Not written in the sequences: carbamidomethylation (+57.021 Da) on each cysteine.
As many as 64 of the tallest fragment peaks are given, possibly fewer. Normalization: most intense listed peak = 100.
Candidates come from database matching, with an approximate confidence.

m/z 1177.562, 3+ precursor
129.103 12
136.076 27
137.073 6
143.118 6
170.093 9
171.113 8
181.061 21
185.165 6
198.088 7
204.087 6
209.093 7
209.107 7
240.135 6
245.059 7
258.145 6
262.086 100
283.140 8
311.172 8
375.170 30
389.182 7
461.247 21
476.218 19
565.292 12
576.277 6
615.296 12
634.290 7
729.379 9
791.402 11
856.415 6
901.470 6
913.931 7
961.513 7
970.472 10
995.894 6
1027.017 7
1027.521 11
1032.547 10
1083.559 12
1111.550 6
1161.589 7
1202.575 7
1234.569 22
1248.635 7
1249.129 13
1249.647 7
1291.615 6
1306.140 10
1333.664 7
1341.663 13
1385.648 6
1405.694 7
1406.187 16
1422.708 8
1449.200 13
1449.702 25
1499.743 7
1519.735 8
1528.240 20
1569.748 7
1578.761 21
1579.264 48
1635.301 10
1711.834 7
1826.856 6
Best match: NM(+15.99)ITGTSQADCAVLIIDSTTGGFEAGISKDGQTR
Confidence in the match: very strong, 99%
Alternatives: n/a
Formula: C145H240N42O56S2
Theoretical neutral mass: 3529.6665 Da
Labelled peaks:
ion	m/z
AV-CO internal	143.12
AV internal	171.11
b2-CH4SO+	198.09
GIS-H2O internal	240.14
b2-NH3+	245.06
GIS internal	258.15
b2+	262.09
b3-CH4SO+	311.17
b3+	375.17
y4+	461.25
b4+	476.22
y5+	576.28
b6+	634.29
y7+	791.40
y17++	856.42
y18++	913.93
y9+	961.51
y19++	970.47
y20++	1027.02
y20++ M+1	1027.52
y10+	1032.55
y21++	1083.56
y11+	1161.59
y24++	1248.64
y24++ M+1	1249.13
y24++ M+2	1249.65
y25++	1306.14
y26++	1341.66
y27++	1405.69
y27++ M+1	1406.19
y14+	1422.71
y28++	1449.20
y28++ M+1	1449.70
y29++	1499.74
y30-NH3++	1519.74
y30++	1528.24
y31-H2O++	1569.75
y31++	1578.76
y31++ M+1	1579.26
y32++	1635.30
y17+	1711.83
y18+	1826.86

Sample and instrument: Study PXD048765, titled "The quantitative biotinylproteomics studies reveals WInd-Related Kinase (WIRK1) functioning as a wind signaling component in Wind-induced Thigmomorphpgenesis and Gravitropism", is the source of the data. The specimen is from Arabidopsis thaliana. Arabidopsis transgenic plants expressing TurboID alone or fused to MKK1 or MKK2 were grown with biotin and estradiol, given a short wind treatment, and analysed by proximity-labeling biotinylproteomics with 15N/14N metabolic labeling. The aim was to find proteins near MKK1 and MKK2 in wind force signaling. Sample conditions: material: aerial parts; treatment: wind 4 m/s for 5 min; genotype: MKK1-TurboID transgenic. The instrument was Orbitrap Fusion Lumos.